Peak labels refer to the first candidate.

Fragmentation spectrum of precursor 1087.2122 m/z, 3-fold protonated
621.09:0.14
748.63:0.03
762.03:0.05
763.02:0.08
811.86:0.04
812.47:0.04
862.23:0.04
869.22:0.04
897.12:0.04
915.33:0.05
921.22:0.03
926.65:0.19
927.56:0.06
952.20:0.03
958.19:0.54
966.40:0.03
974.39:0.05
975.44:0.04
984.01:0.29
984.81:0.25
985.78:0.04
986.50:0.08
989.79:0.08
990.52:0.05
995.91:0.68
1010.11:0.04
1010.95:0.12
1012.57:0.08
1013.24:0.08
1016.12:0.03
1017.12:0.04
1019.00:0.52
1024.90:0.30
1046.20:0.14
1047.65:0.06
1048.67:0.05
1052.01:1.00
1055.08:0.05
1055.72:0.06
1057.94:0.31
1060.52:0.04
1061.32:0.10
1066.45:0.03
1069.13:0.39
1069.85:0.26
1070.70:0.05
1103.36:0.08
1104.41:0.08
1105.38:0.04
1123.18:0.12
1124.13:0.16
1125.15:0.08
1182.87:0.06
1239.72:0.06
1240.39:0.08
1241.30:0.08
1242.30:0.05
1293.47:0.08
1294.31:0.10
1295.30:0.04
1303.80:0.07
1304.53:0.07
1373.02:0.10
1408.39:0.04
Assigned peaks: 621.09 = b9²⁺; 897.12 = y8; 926.65 = b14²⁺ or y25-H2O³⁺; 974.39 = b7; 984.01 = b15²⁺; 1010.95 = y18²⁺; 1012.57 = b16²⁺; 1069.13 = b17²⁺; 1069.85 = y19-H2O²⁺; 1103.36 = b8; 1123.18 = y10; 1240.39 = b9; 1241.30 = b9 M+1; 1293.47 = y12; 1294.31 = b21-H2O²⁺; 1408.39 = y13
Assignment: [TMT6plex]-FSAVQVLEHPWVNDDGLPENEHQLSVA [fairly confident, 90%]
PTMs: a TMT 6/10/11-plex tag on the N-terminus | Elemental formula: C143[13C]4H220N37[15N]O46 | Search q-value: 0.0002 | Protein match: Serine/threonine-protein kinase DCLK1 (Dclk1, Q9JLM8) | Species: Mus musculus | Specificity: one end was not made by the enzyme

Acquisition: The sample was sourced from Mus musculus. The enzyme used for digestion was trypsin. Precursor fragmentation: CID. The fragment scans are low resolution (about ±0.5 m/z).